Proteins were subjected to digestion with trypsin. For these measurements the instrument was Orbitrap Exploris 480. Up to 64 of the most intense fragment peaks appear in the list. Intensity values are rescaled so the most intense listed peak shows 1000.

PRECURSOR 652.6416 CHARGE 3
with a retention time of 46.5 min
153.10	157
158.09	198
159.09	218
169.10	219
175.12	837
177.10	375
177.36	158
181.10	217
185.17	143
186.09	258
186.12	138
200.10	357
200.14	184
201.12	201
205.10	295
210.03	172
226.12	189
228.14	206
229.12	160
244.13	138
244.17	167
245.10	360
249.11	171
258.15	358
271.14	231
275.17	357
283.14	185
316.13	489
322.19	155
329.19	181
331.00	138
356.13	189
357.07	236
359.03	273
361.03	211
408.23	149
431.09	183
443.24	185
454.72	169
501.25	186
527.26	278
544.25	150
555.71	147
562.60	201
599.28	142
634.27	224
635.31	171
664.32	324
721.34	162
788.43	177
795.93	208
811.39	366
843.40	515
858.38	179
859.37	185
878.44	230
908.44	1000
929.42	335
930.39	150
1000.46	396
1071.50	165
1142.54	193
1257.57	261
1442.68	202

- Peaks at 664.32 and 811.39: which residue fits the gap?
  Gap of 147.07 observed, consistent with residue mass 147.07 for phenylalanine (F).

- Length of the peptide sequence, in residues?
  Its length is 17 residues.

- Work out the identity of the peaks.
  908.44 y7 | 843.40 y14^2 | 316.13 internal PM(+15.99)A | 811.39 y6 | 258.15 y2-NH3 | 275.17 y2 | 664.32 y5 | 527.26 y4 | 1257.57 y10 | 271.14 b3 | 634.27 internal PFHHD | 562.60 y14^3 | 1142.54 y9 | 454.72 y7^2 | 1071.50 y8 | 721.34 y12^2 | 544.25 internal PM(+15.99)AID

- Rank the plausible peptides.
  #1 AAQPM(+15.99)AIDAYPFHHDQK (prob. 0.99)